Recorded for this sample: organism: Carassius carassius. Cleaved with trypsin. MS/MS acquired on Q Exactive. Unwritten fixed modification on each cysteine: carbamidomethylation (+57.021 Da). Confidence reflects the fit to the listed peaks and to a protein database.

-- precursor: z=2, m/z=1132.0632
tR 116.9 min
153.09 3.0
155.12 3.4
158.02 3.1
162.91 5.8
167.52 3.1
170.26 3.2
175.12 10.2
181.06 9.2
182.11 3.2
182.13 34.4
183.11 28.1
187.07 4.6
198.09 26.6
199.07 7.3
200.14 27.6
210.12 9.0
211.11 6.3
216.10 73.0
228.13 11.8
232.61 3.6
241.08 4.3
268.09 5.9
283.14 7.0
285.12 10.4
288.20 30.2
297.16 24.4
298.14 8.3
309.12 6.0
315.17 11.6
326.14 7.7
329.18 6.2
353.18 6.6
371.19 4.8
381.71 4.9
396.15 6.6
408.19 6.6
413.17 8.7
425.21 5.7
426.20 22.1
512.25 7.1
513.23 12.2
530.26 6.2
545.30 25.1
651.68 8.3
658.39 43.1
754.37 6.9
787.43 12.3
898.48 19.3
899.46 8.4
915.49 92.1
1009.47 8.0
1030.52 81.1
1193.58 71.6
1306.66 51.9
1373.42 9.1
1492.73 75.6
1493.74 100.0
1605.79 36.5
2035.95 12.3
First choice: QVSQSQLGELYDQELQELR
Match probability: 0.99
PTMs: none; Theoretical neutral mass: 2262.1128 Da; Error: -0.4 ppm; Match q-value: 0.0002; Precursor neutral mass: 2262.112 Da; Order taken from the database: Q1-V2, Q4-L7, G8-E9, Q16-E17
Ion assignments: 175.12 -> y(1), 288.20 -> y(2), 545.30 -> y(4), 658.39 -> y(5), 787.43 -> y(6), 915.49 -> y(7), 1030.52 -> y(8), 1193.58 -> y(9), 1306.66 -> y(10), 1492.73 -> y(12), 228.13 -> b(2), 315.17 -> b(3), 210.12 -> b(2)-H2O, 211.11 -> b(2)-NH3, 297.16 -> b(3)-H2O, 298.14 -> b(3)-NH3, 425.21 -> b(4)-H2O, 426.20 -> b(4)-NH3, 512.25 -> b(5)-H2O, 513.23 -> b(5)-NH3, 754.37 -> b(7)-NH3, 200.14 -> a(2), 187.07 -> GE internal, 198.09 -> SQ-H2O internal, 216.10 -> SQ internal, 329.18 -> SQL internal, 353.18 -> QEL-H2O internal, 371.19 -> QEL internal, 1493.74 -> y(12) isotope